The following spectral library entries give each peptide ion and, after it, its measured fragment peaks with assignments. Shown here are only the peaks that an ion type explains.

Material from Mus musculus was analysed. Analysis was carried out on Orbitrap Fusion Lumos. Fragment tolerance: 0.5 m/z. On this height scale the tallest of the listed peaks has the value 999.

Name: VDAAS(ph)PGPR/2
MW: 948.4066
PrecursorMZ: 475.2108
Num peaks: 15
175.06 513 y1
187.13 846 a2
215.05 721 b2
255.08 235 y2-NH3
272.17 510 y2
329.18 231 y3
466.34 205 precursor-H2O++
495.24 328 y5-H3PO4
566.29 496 y6-H3PO4
580.36 261 b7-H3PO4
637.35 786 y7-H3PO4
638.33 222 y7-H3PO4 isotope
735.38 235 y7
752.40 999 y8-H3PO4
753.35 372 y8-H3PO4 isotope
Reliability: 0.99